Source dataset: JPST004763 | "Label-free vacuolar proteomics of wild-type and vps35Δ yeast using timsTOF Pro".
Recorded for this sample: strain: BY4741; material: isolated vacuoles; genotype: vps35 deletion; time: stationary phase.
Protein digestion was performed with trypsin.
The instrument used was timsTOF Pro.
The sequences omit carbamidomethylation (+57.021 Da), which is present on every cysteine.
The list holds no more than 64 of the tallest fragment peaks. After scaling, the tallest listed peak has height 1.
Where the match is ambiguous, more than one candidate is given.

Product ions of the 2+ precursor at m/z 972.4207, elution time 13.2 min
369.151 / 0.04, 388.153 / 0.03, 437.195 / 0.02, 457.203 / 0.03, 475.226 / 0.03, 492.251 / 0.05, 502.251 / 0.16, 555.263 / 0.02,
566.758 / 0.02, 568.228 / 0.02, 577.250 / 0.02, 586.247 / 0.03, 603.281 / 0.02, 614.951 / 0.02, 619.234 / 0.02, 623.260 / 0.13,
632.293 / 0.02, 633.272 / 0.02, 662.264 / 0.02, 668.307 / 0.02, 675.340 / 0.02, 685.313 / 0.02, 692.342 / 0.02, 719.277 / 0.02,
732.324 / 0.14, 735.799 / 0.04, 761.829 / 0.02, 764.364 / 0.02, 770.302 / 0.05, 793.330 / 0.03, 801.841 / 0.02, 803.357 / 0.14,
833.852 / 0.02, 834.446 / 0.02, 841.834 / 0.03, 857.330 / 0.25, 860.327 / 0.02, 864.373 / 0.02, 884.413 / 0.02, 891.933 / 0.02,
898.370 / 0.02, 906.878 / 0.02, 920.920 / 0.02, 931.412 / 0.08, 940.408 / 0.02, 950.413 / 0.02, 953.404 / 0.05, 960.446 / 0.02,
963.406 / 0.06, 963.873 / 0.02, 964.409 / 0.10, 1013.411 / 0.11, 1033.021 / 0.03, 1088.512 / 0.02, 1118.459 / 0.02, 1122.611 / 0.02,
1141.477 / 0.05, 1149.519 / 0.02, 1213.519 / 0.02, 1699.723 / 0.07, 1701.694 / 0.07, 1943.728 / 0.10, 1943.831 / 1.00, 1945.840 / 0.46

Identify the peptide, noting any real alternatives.
IMTEQEAQGVSM[Oxidation]GEMMR
Probability correct: 98%

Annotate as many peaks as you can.
y3: 437.195
b4-H2O: 457.203
b4: 475.226
b5-NH3: 586.247
b5: 603.281
y5: 623.260
b6: 732.324
y6: 770.302
y7-CH4SO: 793.330
b7: 803.357
y15-NH3++: 841.834
y7: 857.330
y16-H2O++: 906.878
b8: 931.412
precursor-H2O++: 963.406
y9: 1013.411
y10: 1141.477
y15: 1699.723
precursor: 1943.831